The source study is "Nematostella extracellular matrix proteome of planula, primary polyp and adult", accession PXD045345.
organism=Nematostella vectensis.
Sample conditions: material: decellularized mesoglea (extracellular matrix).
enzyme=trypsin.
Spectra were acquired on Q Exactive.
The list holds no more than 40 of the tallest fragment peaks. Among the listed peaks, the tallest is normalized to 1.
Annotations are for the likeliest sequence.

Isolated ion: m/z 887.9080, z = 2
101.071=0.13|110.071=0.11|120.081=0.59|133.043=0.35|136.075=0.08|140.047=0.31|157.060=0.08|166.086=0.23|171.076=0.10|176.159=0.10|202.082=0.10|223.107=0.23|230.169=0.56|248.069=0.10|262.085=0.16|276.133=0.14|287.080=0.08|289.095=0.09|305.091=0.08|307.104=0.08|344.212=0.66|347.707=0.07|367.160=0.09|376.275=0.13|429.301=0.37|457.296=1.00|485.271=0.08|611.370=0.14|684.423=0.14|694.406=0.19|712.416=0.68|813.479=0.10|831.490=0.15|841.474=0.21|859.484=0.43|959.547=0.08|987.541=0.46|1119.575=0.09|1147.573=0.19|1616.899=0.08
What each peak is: 166.086 -> y1 +F, 223.107 -> y2 +G, 367.160 -> y4 +SG, 344.212 -> b1 +[TMT6plex]-N, 457.296 -> b2 +L, 611.370 -> b4 +PG, 712.416 -> b5 +T, 859.484 -> b6 +F, 987.541 -> b7 +Q, 1147.573 -> b8 +C[Carbamidomethyl], 694.406 -> b5-18, 841.474 -> b6-18, 429.301 -> a2, 684.423 -> a5, 831.490 -> a6, 959.547 -> a7, 1119.575 -> a8, 202.082 -> internal SGG, 248.069 -> internal C[Carbamidomethyl]S, 262.085 -> internal C[Carbamidomethyl]T, 276.133 -> internal FQ, 287.080 -> internal C[Carbamidomethyl]SG-18, 289.095 -> internal QC[Carbamidomethyl], 305.091 -> internal C[Carbamidomethyl]SG, 101.071 -> Imm-Q, 120.081 -> Imm-F, 133.043 -> Imm-C(cam), 230.169 -> cleaved tag
Match: [TMT6plex]-NLPGTFQC[Carbamidomethyl]TC[Carbamidomethyl]SGGF (99%)
PTMs: a TMT 6/10/11-plex tag on the N-terminus, carbamidomethylation on C8 and carbamidomethylation on C10
Molecular formula: C73[13C]4H116N19[15N]O24S2
Calculated mass: 1773.8017 Da
Matched intensity: 85%
Cleavages seen: 10 of 13
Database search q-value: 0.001
Species: Nematostella vectensis
Specificity: one end was not made by the enzyme
Order not shown by the fragments: P3-G4, T9-C10, S11-G12